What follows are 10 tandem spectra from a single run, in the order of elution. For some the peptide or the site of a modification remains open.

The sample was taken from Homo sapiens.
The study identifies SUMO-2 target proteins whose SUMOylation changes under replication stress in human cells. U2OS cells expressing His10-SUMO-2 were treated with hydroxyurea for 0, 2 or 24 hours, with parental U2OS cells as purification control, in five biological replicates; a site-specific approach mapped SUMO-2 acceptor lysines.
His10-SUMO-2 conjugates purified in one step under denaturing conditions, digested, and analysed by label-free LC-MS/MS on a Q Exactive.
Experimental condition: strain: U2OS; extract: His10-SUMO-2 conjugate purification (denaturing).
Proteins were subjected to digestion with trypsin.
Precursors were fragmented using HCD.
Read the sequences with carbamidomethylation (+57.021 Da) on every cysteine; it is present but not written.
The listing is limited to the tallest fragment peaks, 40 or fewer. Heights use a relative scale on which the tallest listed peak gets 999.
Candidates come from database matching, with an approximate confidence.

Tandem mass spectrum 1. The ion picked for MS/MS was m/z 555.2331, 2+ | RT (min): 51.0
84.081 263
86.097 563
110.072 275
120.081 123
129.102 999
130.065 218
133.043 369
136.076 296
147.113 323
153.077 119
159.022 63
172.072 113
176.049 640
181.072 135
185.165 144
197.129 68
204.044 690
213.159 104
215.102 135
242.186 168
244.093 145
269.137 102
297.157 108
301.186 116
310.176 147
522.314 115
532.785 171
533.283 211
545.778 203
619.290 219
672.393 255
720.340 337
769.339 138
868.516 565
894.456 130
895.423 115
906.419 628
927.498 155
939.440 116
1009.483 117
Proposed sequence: (carb)-CWTEDEVK
Reliability: firm, 98%
Theoretical neutral mass: 1108.4495 Da | Precursor error: +1.9 ppm | Share of listed intensity explained: 45% | Residues the ladder does not order: E4-V7
Fragment assignments: 129.102 y1-H2O, 204.044 b1, 176.049 a1, 906.419 y7, 133.043 Imm-C(cam), 720.340 y6, 147.113 y1, 84.081 Imm-K-NH3, 619.290 y5

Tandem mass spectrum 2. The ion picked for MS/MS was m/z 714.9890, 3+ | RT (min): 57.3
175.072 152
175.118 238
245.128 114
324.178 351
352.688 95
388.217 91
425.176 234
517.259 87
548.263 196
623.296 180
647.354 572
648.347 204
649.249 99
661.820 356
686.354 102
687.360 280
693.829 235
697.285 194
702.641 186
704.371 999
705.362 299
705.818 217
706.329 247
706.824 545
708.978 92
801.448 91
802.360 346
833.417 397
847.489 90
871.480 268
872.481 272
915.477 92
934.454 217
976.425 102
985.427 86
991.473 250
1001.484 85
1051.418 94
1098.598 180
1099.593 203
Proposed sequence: SSSSYHTWNTGTEGPFVER selected as M+1
Reliability: fair, 75%
Competing matches: SSSSYHTWN(deam)TGTEGPFVER, speculative, 15%
Deamidation and a 13C precursor both add about 1 Da.
Fragment assignments (best match): 704.371 y6, 647.354 y5, 833.417 y7, 324.178 y5(2+), 687.360 y6-NH3, 991.473 y9, 175.118 y1, 934.454 y8, 175.072 b2, 245.128 PF internal, 686.354 y6-H2O, 649.249 b6, 352.688 y6(2+), 708.978 p-NH3(3+)

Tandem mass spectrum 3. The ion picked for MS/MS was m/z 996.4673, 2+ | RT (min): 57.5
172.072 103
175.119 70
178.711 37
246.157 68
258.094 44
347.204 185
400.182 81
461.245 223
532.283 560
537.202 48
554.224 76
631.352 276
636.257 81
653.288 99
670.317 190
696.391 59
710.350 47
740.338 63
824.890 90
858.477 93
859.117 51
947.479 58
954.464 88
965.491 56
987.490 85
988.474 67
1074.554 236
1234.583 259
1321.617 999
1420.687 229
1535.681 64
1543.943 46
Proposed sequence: GNIDGNVSCSENLVANTAR selected as M+1
Reliability: good, 90%
Theoretical neutral mass: 1989.9174 Da | Share of listed intensity explained: 79% | Residues the ladder does not order: G1-N2, I3-D4, G5-N6, S10-E11, N12-L13
Fragment assignments: 1321.617 y12, 532.283 y5, 631.352 y6, 1234.583 y11, 1074.554 y10, 1420.687 y13, 461.245 y4, 670.317 b7, 347.204 y3, 172.072 b2, 653.288 b7-NH3, 858.477 y8, 400.182 b4, 554.224 b6-NH3, 175.119 y1, 246.157 y2

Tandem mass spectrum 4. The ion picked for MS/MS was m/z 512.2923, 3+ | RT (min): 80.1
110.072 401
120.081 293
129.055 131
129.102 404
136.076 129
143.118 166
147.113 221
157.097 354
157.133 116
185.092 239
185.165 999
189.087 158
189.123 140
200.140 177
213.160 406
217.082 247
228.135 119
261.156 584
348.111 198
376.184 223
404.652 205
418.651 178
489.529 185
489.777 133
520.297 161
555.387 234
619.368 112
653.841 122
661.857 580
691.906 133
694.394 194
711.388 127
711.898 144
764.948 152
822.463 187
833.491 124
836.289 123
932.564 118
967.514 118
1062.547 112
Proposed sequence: LVNLQHLDLLN(deam)NK
Reliability: good, 95%
Theoretical neutral mass: 1533.8515 Da | Precursor error: +2.3 ppm | Share of listed intensity explained: 48% | Residues the ladder does not order: N3-Q5, H6-L10
Fragment assignments: 185.165 a2, 261.156 y2, 661.857 y11(2+), 213.160 b2, 129.102 y1-H2O, 110.072 Imm-H, 376.184 y3, 147.113 y1, 200.140 NL-CO internal, 711.388 y12(2+), 228.135 NL internal, 967.514 y8

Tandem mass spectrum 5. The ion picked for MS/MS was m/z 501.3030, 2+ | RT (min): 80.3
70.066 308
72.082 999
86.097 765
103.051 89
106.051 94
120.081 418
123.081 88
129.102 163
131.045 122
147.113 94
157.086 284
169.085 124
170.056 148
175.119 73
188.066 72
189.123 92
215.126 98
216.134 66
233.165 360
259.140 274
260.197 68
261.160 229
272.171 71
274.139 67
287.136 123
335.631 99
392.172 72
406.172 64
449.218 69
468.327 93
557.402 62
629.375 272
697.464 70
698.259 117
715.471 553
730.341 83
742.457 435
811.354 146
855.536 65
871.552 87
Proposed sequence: (carb)-SGVGTALLLK
Reliability: firm, 99%
Theoretical neutral mass: 1000.5917 Da | Precursor error: -0.2 ppm | Share of listed intensity explained: 48% | Residues the ladder does not order: G4-T5, A6-L8
Fragment assignments: 72.082 Imm-V, 86.097 Imm-L/I, 715.471 y7, 259.140 a3, 129.102 y1-H2O, 170.056 b2-H2O, 287.136 b3, 131.045 b1, 147.113 y1, 103.051 a1, 188.066 b2, 697.464 y7-H2O, 260.197 y2, 557.402 y5

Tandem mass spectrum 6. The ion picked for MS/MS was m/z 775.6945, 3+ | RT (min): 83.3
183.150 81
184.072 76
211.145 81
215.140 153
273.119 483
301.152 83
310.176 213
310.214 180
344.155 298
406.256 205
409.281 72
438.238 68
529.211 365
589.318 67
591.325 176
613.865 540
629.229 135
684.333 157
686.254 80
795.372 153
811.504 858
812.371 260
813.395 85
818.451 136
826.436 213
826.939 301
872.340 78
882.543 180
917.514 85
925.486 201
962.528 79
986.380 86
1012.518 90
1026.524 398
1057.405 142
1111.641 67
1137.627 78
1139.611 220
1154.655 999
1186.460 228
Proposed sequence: CPQDQGWNAEITLQM(ox)VQYK
Reliability: firm, 99%
Theoretical neutral mass: 2324.0566 Da | Precursor error: +2.2 ppm | Share of listed intensity explained: 27% | Residues the ladder does not order: C1-Q5, L13-Q14, M15-V16, Y18-K19
Fragment assignments: 1026.524 y8, 1186.460 b10, 1139.611 y9, 310.176 y2, 925.486 y7, 684.333 y5, 795.372 y6-NH3, 1057.405 b9, 629.229 b5, 986.380 b8, 686.254 b6, 962.528 y8-CH4SO, 872.340 b7, 438.238 y3

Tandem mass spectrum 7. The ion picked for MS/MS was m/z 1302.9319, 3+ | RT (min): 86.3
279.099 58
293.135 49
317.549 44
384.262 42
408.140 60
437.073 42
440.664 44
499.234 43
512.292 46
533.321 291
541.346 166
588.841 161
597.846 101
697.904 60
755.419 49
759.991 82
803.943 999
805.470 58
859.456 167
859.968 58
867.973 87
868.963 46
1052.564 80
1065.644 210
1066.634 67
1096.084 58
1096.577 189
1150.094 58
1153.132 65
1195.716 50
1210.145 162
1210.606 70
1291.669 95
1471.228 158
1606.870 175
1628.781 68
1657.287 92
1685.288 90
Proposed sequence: YDEEGGGEEDQ(deam)DYDLSQLQQPDTVEPDAIKPVGIR
Reliability: tentative, 60%
Competing matches: YDEEGGGEEDQDYDLSQLQ(deam)QPDTVEPDAIKPVGIR, speculative, 10%; YDEEGGGEEDQDYDLSQ(deam)LQQPDTVEPDAIKPVGIR, speculative, 10%; YDEEGGGEEDQDYDLSQLQQPDTVEPDAIKPVGIR selected as M+1, speculative, 5%
Fragment assignments (best match): 803.943 y15(2+), 533.321 y10(2+), 1065.644 y10, 1606.870 y15, 859.456 y16-NH3(2+), 541.346 y5, 1210.145 y22(2+), 588.841 y11-H2O(2+), 1471.228 y26(2+), 597.846 y11(2+), 1291.669 y23(2+), 1657.287 y30(2+), 867.973 y16(2+), 1052.564 y19(2+), 1628.781 y29(2+), 697.904 y13(2+), 408.140 b3, 279.099 b2, 1096.084 y20(2+), 755.419 y14(2+)

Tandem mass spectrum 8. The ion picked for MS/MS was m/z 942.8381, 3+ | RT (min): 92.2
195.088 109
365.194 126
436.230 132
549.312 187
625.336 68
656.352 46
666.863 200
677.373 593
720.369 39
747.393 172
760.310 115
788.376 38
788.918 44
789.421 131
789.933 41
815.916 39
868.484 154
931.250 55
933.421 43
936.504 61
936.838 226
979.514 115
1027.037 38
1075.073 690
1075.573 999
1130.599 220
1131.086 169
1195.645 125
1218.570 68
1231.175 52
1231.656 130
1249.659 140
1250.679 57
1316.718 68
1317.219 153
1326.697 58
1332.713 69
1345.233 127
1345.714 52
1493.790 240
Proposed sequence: HGGLALQPGPPGLHPFPFHPSLGPLER selected as M+1
Reliability: good, 90%
Theoretical neutral mass: 2824.4925 Da | Share of listed intensity explained: 81% | Residues the ladder does not order: H1-G2, G3-L4, P8-L13, P15-F16, P17-H19, P20-R27
Fragment assignments: 1075.573 y20(2+) iso1, 1075.073 y20(2+), 677.373 b7, 1493.790 y13, 936.838 p-NH3(3+), 1130.599 y21-NH3(2+), 666.863 b14(2+), 549.312 b6, 747.393 y13(2+), 868.484 y8, 1249.659 y11, 436.230 b5, 789.421 b16(2+) iso1, 1231.656 y11-H2O, 365.194 b4, 1195.645 b13, 979.514 b19(2+), 195.088 b2, 1332.713 b14, 625.336 y11(2+), 936.504 p-H2O(3+), 1231.175 y23(2+), 788.918 b16(2+), 815.916 y14(2+)

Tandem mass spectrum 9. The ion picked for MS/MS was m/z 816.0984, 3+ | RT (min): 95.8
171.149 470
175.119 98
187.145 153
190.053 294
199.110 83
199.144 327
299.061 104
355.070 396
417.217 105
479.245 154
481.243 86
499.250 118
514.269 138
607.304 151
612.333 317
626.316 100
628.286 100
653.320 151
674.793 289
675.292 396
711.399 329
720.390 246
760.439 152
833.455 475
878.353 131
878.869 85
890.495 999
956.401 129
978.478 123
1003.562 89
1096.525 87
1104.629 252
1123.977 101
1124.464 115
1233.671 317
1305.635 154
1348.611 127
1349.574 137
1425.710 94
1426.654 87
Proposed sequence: PSGSLGIVSNNSVETIGLLQSTSGK selected as M+1
Reliability: tentative, 40%
Competing matches: PSGSLGIVSNN(deam)SVETIGLLQSTSGK, speculative, 25%; PSGSLGIVSN(deam)NSVETIGLLQSTSGK, speculative, 25%
Fragment assignments (best match): 890.495 y9, 711.399 b8, 612.333 b7, 1233.671 y12, 1104.629 y11, 720.390 y7, 479.245 y5, 607.304 y6, 499.250 b6, 1425.710 b15-NH3, 1003.562 y10, 1096.525 b12-NH3, 481.243 b6-H2O

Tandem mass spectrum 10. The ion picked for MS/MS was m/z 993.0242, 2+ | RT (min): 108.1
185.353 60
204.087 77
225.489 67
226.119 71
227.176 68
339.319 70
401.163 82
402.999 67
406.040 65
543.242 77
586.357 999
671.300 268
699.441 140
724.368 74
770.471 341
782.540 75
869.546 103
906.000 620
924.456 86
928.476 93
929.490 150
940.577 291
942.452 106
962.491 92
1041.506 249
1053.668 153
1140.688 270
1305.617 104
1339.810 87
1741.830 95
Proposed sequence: (carb)-MPSESAAQSLAVALPLQTK
Reliability: firm, 99%
Theoretical neutral mass: 1984.0299 Da | Precursor error: +2.0 ppm | Share of listed intensity explained: 53% | Residues the ladder does not order: P2-S9, P15-K19
Fragment assignments: 586.357 y5, 906.000 y18(2+), 770.471 y7, 940.577 y9, 1053.668 y10, 699.441 y6, 869.546 y8, 543.242 PSESAA internal